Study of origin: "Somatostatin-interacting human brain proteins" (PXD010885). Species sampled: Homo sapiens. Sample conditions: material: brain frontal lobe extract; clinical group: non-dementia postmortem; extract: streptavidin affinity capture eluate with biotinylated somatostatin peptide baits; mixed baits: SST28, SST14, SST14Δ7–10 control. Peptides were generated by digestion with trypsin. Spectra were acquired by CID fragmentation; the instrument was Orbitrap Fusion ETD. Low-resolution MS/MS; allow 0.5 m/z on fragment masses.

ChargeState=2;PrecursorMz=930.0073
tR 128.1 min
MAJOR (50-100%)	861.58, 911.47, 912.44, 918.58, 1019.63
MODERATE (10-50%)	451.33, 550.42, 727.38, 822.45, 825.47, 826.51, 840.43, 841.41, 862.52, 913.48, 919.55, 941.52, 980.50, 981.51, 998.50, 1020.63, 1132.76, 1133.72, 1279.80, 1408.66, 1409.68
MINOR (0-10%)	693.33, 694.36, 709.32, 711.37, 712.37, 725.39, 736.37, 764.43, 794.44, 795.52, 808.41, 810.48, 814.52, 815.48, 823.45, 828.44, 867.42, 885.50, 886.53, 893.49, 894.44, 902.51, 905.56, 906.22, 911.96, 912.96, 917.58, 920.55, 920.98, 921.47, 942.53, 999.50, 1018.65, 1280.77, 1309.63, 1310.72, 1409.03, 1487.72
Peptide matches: {"DTSYLFITGPDVVK[+304.2054]": "confident, 99%"}
PTMs: an iTRAQ 8-plex tag on K14 | Chemical formula: C79[13C]7H135N18[15N]O26 | Precursor error: -1.6 ppm | Intensity explained: 61% | Cleavages seen: 8 of 13 | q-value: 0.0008 | Residues whose order the peaks leave open: D1-L5, D11-V12
Marked peaks: 451.33: y1, 550.42: y2, 764.43: y4, 861.58: y5, 918.58: y6, 1019.63: y7, 1132.76: y8, 1279.80: y9, 727.38: b6, 840.43: b7, 941.52: b8, 998.50: b9, 1309.63: b12, 1408.66: b13, 709.32: b6-H2O, 822.45: b7-H2O, 980.50: b9-H2O, 920.98: p-H2O++, 841.41: b7 isotope, 862.52: y5 isotope, 919.55: y6 isotope, 942.53: b8 isotope, 981.51: b9-H2O isotope, 999.50: b9 isotope, 1020.63: y7 isotope, 1133.72: y8 isotope, 1280.77: y9 isotope